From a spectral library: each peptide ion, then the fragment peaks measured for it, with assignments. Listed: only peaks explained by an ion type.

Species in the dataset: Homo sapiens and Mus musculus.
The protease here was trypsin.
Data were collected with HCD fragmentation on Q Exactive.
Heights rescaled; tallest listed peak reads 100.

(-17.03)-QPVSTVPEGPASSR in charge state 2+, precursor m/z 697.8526
102.056 [5] [imm. E]
173.129 [7] [int. TV-CO]
175.120 [6] [y1+]
201.123 [3] [int. TV]
209.093 [3] [b2+]
262.152 [3] [y2+]
280.166 [25] [a3+]
308.161 [10] [b3+]
377.183 [3] [b4-H2O+]
395.193 [3] [b4+]
400.699 [6] [y8++]
478.231 [13] [b5-H2O+]
517.271 [3] [y5+]
574.295 [13] [y6+]
577.295 [6] [b6-H2O+]
703.335 [3] [y7+]
782.379 [3] [y8-H2O+]
800.391 [100] [y8+]
899.466 [7] [y9+]
1000.508 [3] [y10+]
Assignment confidence: almost certain

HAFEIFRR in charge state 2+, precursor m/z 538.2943
84.045 [7] [imm. E-H2O]
86.097 [23] [imm. L/I]
102.056 [4] [imm. E]
110.072 [100] [imm. H]
112.088 [13] [imm. R-NH3]
120.081 [5] [imm. F]
157.109 [6] [y1-H2O+]
158.093 [3] [y1-NH3+]
175.120 [67] [y1+]
181.109 [39] [a2+]
209.104 [76] [b2+]
338.161 [14] [b3-H2O+]
356.173 [6] [b3+]
434.249 [4] [y6++]
469.765 [11] [y7++]
478.287 [3] [y3+]
485.215 [9] [b4+]
529.289 [9] [precursor-H2O++]
529.783 [37] [precursor-NH3++]
574.348 [3] [y4-NH3+]
591.376 [7] [y4+]
598.300 [5] [b5+]
703.393 [5] [y5-NH3+]
720.418 [5] [y5+]
745.375 [4] [b6+]
850.462 [17] [y6-NH3+]
867.487 [18] [y6+]
873.472 [3] [a7+]
901.469 [11] [b7+]
921.496 [13] [y7-NH3+]
938.522 [11] [y7+]
Assignment confidence: almost certain